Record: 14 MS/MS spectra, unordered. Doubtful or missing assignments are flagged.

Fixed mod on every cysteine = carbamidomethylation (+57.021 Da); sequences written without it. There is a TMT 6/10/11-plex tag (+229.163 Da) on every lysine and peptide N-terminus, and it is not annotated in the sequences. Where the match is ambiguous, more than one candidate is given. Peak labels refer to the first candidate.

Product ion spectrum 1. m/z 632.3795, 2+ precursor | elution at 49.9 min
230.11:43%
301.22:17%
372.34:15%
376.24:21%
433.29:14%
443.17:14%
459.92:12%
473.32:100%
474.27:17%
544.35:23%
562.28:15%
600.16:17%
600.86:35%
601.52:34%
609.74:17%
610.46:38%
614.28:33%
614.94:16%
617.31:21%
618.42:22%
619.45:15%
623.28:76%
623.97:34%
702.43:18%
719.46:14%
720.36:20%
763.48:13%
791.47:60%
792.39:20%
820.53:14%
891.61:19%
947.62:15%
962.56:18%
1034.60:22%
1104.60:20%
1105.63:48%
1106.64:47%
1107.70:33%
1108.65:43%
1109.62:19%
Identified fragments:
376.24 y1
433.29 y2
618.42 y4
719.46 y5
820.53 y6
891.61 y7
962.56 y8
301.22 b1
372.34 b2
443.17 b3
544.35 b4
702.43 b6
623.28 prec-H2O^2+
Putative peptide: AAATTGQGK with an M+1 precursor
How sure: 99%
Modified residues: only the fixed ones; Observed mass: 1262.744 Da (M+1 peak); Order not fixed by the main ion series: none

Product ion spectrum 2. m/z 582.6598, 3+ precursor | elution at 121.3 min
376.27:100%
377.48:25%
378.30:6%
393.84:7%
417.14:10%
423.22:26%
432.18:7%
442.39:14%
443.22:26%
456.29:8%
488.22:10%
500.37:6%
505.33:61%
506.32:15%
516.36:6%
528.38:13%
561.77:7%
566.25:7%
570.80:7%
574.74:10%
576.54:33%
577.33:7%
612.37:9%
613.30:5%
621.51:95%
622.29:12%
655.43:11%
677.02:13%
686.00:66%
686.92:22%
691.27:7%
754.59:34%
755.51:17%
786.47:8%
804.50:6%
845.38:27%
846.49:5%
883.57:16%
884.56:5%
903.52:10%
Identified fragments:
376.27 y1
505.33 y2
691.27 y4
432.18 y6^2+
456.29 b2
655.43 b4
754.59 b5
883.57 b6
442.39 b6^2+
528.38 b8^2+
621.51 b10^2+
686.00 b11^2+
423.22 y6-H2O^2+
612.37 b10-H2O^2+
677.02 b11-H2O^2+
506.32 y2 isotope
755.51 b5 isotope
884.56 b6 isotope
Putative peptide: LLQAVEN(deam)GDAEK
How sure: 95%
Modified residues: deamidation on N7; Observed mass: 1744.958 Da; Order not fixed by the main ion series: L1-L2, Q3-A4, N7-G8, D9-A10

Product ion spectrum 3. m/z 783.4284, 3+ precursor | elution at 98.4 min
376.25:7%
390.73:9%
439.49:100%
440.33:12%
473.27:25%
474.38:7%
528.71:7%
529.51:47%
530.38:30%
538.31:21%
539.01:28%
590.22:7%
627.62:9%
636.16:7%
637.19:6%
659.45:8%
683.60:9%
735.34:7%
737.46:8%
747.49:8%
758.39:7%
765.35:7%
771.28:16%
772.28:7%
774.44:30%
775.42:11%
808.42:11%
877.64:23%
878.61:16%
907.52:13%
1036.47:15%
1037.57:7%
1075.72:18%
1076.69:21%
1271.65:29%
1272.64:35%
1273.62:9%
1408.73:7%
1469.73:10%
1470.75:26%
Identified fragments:
376.25 y1
473.27 y2
683.60 y4
390.73 y5^2+
877.64 y6
439.49 y6^2+
1075.72 y8
538.31 y8^2+
774.44 b5
1271.65 b10
1469.73 b12
735.34 b12^2+
627.62 b10-H2O^2+
474.38 y2 isotope
775.42 b5 isotope
878.61 y6 isotope
Putative peptide: TDQEAPNASQPTPPPLPK with an M+2 precursor
How sure: 90%
Modified residues: only the fixed ones; Observed mass: 2347.263 Da (M+2 peak); Order not fixed by the main ion series: T1-A5, P6-Q10, P11-T12, P15-L16

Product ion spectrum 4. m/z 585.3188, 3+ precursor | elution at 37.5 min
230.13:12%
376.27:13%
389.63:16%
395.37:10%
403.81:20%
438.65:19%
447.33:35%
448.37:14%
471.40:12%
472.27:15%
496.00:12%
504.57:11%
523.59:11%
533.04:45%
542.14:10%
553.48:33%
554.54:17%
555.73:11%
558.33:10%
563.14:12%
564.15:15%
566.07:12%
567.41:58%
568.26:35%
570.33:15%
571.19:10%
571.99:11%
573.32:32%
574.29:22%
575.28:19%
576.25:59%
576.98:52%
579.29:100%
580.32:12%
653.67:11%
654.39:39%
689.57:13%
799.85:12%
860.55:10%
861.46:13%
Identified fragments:
376.27 y1
447.33 y2
576.25 y3
860.55 y7
403.81 b6^2+
504.57 b9^2+
533.04 b10^2+
558.33 y3-H2O
689.57 y4 or b13^2+
579.29 prec-H2O^3+
448.37 y2 isotope
Putative peptide: AHSGSHSGGGLEAK with an M+1 precursor
How sure: 99%
Modified residues: only the fixed ones; Observed mass: 1752.935 Da (M+1 peak); Order not fixed by the main ion series: A1-H6

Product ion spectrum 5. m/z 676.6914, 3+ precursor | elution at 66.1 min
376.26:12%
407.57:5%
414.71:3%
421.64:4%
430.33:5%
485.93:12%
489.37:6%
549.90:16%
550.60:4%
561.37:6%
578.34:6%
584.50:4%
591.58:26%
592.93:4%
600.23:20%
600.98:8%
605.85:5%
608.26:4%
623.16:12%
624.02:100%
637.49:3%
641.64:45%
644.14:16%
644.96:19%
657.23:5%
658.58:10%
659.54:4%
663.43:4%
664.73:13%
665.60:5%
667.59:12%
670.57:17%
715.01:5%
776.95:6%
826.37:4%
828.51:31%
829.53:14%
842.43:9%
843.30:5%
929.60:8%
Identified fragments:
376.26 y1
489.37 y2
828.51 y5
929.60 y6
608.26 b3
842.43 b5
485.93 b6^2+
549.90 b7^2+
600.23 b8^2+
826.37 b12^2+
670.57 prec-H2O^3+
829.53 y5 isotope
843.30 b5 isotope
Putative peptide: SCMPHQQTPNQIK with an M+1 precursor
How sure: 99%
Modified residues: only the fixed ones; Observed mass: 2027.052 Da (M+1 peak); Order not fixed by the main ion series: S1-M3, P4-H5, P9-Q11

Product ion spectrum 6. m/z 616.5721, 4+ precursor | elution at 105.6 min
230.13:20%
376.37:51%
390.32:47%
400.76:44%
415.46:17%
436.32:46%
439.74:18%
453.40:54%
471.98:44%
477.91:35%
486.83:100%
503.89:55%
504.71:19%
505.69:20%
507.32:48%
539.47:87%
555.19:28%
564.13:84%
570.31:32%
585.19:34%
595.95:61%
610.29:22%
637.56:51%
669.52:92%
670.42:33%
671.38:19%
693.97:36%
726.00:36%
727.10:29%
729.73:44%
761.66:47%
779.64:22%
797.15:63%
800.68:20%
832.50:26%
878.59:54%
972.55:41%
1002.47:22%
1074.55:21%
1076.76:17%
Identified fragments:
453.40 y8^2+
503.89 y9^2+
595.95 y11^2+
669.52 y12^2+
726.00 y13^2+
761.66 y14^2+
797.15 y15^2+
832.50 y16^2+
564.13 b11^2+
637.56 b12^2+
693.97 b13^2+
729.73 b14^2+
1076.76 b21^2+
507.32 y4-H2O or b10^2+
Putative peptide: AAGAGNEAAALFLATN(deam)GAHVNHR
How sure: 70%
Other contenders: AAGAGNEAAALFLATNGAHVN(deam)HR - 10%
Observed mass: 2462.259 Da

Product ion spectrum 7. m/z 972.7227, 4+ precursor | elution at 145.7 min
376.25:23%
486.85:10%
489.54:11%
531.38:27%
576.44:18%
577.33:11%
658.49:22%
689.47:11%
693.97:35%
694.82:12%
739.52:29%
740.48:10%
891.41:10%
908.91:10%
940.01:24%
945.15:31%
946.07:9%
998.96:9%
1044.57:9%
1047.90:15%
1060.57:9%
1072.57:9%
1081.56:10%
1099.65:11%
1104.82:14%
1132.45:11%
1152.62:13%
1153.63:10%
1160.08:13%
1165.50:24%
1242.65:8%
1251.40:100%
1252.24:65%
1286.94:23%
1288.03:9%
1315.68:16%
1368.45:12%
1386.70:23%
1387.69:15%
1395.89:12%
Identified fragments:
489.54 y2
576.44 y3
739.52 y4
1099.65 y7
1251.40 y21^2+
1286.94 y22^2+
1368.45 y23^2+
689.47 b4
1081.56 b7
1152.62 b8
1315.68 b9
658.49 b9^2+
1386.70 b10
693.97 b10^2+
945.15 b15^2+
376.25 y1 or a2
740.48 y4 isotope
1153.63 b8 isotope
1387.69 b10 isotope
Putative peptide: SSWVMTCAYAPSGNFVACGGLDNICSIYSLK with an M+1 precursor
How sure: 90%
Modified residues: only the fixed ones; Observed mass: 3886.862 Da (M+1 peak); Order not fixed by the main ion series: S1-V4, M5-C7, P11-F15, V16-I24, C25-I27, L30-K31

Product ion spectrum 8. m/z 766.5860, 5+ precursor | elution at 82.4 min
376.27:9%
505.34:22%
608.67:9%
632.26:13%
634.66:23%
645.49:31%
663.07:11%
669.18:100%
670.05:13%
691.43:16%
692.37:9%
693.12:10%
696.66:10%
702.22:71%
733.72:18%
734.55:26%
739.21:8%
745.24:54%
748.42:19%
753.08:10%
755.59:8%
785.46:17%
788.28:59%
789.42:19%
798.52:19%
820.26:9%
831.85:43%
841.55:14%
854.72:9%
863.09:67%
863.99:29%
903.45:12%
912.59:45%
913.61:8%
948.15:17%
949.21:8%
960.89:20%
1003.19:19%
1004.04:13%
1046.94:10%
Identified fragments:
376.27 y1
505.34 y2
691.43 y4
820.26 y5
798.52 y9^2+
863.09 y10^2+
912.59 y11^2+
948.15 y12^2+
854.72 y19^3+
831.85 b13^2+
903.45 b15^2+
645.49 b16^3+
1003.19 b17^2+
669.18 b17^3+
702.22 b18^3+
745.24 b19^3+
788.28 b20^3+
634.66 b9^2+ or y3
692.37 y4 isotope
Putative peptide: REQSHAEISPPAESGQAVEECKEEGEEK with an M+1 precursor
How sure: 99%
Modified residues: only the fixed ones; Observed mass: 3827.894 Da (M+1 peak); Order not fixed by the main ion series: R1-S9, P10-E13, S14-G15, C21-E23, G25-E26

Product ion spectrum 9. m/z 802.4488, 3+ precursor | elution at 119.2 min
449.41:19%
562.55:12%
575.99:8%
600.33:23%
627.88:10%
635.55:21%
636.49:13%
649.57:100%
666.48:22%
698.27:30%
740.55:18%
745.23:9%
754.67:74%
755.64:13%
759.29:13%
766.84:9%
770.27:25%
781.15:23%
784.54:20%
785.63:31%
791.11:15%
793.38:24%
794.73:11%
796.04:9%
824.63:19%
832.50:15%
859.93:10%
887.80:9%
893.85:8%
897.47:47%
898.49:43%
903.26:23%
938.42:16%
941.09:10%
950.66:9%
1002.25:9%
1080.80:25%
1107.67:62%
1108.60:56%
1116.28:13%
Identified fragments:
600.33 y5
897.47 y8
449.41 y8^2+
1107.67 y10
649.57 b10^2+
754.67 b12^2+
903.26 b15^2+
938.42 b16^2+
698.27 b11^2+ or b4
Putative peptide: RQLAALGQTEPLPAEAPWAR with an M+1 precursor
How sure: 65%
Observed mass: 2404.325 Da (M+1 peak)

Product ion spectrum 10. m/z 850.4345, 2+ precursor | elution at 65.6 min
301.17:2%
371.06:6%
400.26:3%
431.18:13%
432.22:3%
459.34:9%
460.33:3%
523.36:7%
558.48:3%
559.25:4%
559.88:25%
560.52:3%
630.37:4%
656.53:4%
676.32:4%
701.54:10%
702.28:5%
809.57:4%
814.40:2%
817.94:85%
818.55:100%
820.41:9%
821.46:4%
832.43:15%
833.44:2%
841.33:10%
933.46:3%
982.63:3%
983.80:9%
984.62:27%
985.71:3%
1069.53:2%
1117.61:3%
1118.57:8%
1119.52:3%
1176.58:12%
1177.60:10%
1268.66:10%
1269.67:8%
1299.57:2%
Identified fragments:
523.36 y2
982.63 y6
1069.53 y7
1299.57 y9
301.17 b1
400.26 b2
630.37 b4
933.46 b7
1176.58 b9
1177.60 b9 isotope
Putative peptide: AVTESSEQDM(ox)K with an M+1 precursor
How sure: 70%
Observed mass: 1698.854 Da (M+1 peak)

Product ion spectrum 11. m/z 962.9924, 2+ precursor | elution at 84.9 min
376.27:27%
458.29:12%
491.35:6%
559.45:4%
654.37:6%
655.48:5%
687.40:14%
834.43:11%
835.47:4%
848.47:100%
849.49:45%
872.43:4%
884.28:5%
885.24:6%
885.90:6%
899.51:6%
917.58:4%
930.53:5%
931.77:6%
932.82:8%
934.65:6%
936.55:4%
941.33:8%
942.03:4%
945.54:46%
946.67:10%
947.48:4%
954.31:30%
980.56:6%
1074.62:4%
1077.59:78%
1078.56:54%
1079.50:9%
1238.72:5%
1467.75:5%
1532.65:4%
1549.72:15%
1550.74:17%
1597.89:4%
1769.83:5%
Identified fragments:
376.27 y1
491.35 y2
654.37 y3
848.47 y5
1238.72 y8
1467.75 y10
458.29 b2
559.45 b3
687.40 b4
834.43 b5
1077.59 b7
1549.72 b11
1074.62 y7-NH3
945.54 b6-NH3
1532.65 b11-NH3
954.31 prec-H2O^2+
835.47 b5 isotope
849.49 y5 isotope
946.67 b6-NH3 isotope
1078.56 b7 isotope
1550.74 b11 isotope
Putative peptide: VETQFQN(deam)GHYDK
How sure: 99%
Modified residues: deamidation on N7; Observed mass: 1923.970 Da; Order not fixed by the main ion series: V1-E2, Q6-N7, G8-H9

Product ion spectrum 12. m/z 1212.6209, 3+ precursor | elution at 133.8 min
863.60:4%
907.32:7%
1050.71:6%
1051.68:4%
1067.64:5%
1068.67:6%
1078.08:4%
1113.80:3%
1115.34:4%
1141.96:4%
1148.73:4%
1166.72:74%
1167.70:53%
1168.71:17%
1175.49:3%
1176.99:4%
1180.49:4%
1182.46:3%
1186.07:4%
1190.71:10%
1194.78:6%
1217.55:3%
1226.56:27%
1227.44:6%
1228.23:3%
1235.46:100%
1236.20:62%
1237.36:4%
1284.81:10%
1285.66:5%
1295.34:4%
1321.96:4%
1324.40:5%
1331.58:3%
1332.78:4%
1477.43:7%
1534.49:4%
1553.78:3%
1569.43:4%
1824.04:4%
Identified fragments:
1050.71 y9
1553.78 y15
863.60 y17^2+
1235.46 y25^2+
1284.81 y26^2+
1067.64 b9
1166.72 b10
1321.96 b27^2+
1148.73 b10-H2O
1226.56 y25-NH3^2+ or y25-H2O^2+
1051.68 y9 isotope
1167.70 b10 isotope
Putative peptide: VGLPSPSSLVPGSSSQLSGN(deam)GNSGTSGPSGSTTSK with an M+1 precursor
How sure: 50%
Observed mass: 3634.841 Da (M+1 peak)

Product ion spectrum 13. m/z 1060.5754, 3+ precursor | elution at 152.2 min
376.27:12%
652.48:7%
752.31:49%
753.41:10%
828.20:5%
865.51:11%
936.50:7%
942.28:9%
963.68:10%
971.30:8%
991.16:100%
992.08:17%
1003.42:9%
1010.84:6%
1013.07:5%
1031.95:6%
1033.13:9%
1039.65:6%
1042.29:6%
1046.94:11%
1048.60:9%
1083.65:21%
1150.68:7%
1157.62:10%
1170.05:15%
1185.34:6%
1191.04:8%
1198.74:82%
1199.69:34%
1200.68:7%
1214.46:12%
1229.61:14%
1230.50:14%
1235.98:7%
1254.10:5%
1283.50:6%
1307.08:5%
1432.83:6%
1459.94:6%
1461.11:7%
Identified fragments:
752.31 y6
652.48 y11^2+
942.28 y17^2+
991.16 y18^2+
1048.60 y19^2+
1083.65 b9
1198.74 b10
1157.62 b21^2+
1214.46 b22^2+
1039.65 y19-H2O^2+
865.51 y7 or y15^2+
753.41 y6 isotope
1199.69 b10 isotope
Putative peptide: LAASVLDALDPPGPTLDPLDLLPYSETR with an M+1 precursor
How sure: 60%
Observed mass: 3178.704 Da (M+1 peak)

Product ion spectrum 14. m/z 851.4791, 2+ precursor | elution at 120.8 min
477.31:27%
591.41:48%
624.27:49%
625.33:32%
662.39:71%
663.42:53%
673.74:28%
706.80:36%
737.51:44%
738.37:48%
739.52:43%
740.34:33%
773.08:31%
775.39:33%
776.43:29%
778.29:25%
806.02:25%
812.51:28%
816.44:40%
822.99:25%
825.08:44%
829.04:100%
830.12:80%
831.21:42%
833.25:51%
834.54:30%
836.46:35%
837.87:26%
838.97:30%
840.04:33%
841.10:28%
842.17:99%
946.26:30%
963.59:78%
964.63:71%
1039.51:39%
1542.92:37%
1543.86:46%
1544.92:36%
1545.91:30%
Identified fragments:
477.31 y2
591.41 y3
662.39 y4
775.39 y5
963.59 y7
624.27 b3
737.51 b4
Putative peptide: SFCISTLANTK with an M+2 precursor
How sure: 99%
Modified residues: only the fixed ones; Observed mass: 1700.944 Da (M+2 peak); Order not fixed by the main ion series: S1-C3, S5-T6, T10-K11

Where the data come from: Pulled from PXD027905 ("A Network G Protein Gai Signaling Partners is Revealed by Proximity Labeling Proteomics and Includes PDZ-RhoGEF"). The sample was obtained from Homo sapiens. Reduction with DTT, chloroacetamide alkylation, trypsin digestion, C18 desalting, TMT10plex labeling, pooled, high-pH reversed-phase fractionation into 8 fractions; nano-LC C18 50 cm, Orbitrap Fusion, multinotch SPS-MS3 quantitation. The proteins had been digested by trypsin. Recorded with CID fragmentation (instrument: Orbitrap Fusion). MS2 resolution: low (0.5 m/z tolerance).